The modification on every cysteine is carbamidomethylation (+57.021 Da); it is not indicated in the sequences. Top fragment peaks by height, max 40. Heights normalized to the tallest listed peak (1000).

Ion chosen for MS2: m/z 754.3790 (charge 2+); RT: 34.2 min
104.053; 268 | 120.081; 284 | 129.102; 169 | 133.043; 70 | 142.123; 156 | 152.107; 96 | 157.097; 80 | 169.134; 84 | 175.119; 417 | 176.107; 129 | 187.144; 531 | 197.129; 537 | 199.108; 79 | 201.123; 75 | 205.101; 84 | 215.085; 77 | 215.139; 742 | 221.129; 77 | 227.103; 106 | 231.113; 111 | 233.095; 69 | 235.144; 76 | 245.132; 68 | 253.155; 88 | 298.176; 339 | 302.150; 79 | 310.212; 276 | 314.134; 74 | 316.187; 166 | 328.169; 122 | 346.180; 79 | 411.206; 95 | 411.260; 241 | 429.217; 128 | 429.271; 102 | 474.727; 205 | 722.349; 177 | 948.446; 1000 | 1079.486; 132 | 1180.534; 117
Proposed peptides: {"LTLTMPESMSLER": "99%"}
Mass error: +0.8 ppm
Matched intensity: 77%
Bonds covered: 6 of 12
Precursor neutral mass: 1506.743 Da
Residues whose order the peaks leave open: L1-T2, P6-E7, S8-E12
Fragment assignments: y1+ at 175.119, y6+ at 722.349, y8+ at 948.446, y8++ at 474.727, y9+ at 1079.486, y10+ at 1180.534, b2+ at 215.139, b4+ at 429.271, b2-H2O+ at 197.129, b3-H2O+ at 310.212, b4-H2O+ at 411.260, a2+ at 187.144, int(PE-CO) at 199.108, int(SL) at 201.123, int(TM-CO) at 205.101, int(TM-H2O) at 215.085, int(PE) at 227.103, int(TM) at 233.095, int(TLT-H2O) at 298.176, int(PES) at 314.134, int(TLT) at 316.187, int(LTM-H2O) at 328.169, int(LTM) at 346.180, imm(M) at 104.053

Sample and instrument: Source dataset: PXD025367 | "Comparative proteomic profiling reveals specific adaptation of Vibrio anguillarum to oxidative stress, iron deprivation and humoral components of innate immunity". Taxonomy: Vibrio anguillarum. The study examines how the fish pathogen Vibrio anguillarum adapts its proteome to conditions mimicking vibriosis: growth phase, oxidative stress, iron limitation and exposure to salmon serum (complement). Cell pellets and secretomes were profiled by label-free proteomics. Proteins were cut into peptides with trypsin. These are HCD spectra acquired on Q Exactive.